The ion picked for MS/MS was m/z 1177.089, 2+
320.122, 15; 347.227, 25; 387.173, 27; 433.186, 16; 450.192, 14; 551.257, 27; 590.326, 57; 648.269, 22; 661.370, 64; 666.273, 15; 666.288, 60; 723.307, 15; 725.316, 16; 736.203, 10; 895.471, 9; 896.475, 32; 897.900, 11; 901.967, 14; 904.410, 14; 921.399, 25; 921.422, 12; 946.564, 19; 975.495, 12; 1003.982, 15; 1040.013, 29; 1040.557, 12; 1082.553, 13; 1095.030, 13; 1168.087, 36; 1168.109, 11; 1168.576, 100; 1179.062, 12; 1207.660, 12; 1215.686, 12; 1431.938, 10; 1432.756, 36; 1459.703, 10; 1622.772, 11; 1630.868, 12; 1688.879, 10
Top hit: QFQFDGPTPQAGAIYAAGWSIK, 90%
Share of listed intensity explained: 64%
Bonds covered: 10 of 21
Protein's organism: Pichia kudriavzevii
Residues whose order the peaks leave open: Q1-Q3, P7-T8, P9-Q10, A11-I14, Y15-A16, G18-W19, S20-K22
Peaks accounted for:
int FDG	320.122
y3	347.227
b3-NH3	387.173
b4	551.257
y5	590.326
b5-H2O	648.269
y6	661.370
b5	666.288
b6	723.307
y8	895.471
y18^2	901.967
b8	921.399
y19^2	975.495
prec-H2O^2	1168.087
prec-NH3^2	1168.576
y12	1207.660
y14	1432.756
y16	1630.868

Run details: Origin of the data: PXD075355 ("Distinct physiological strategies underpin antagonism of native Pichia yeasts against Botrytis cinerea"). The study covers Pichia kudriavzevii and Pichia kluyveri. The study examines the physiological strategies by which native Pichia yeasts antagonise the grey mould fungus Botrytis cinerea. Proteomes of Pichia kluyveri and Pichia kudriavzevii grown in mono-culture were profiled by label-free proteomics; only one run per species is deposited here. Experimental condition: material: cells from culture; treatment: mono-culture. For digestion, trypsin was used. The instrument used was timsTOF Pro.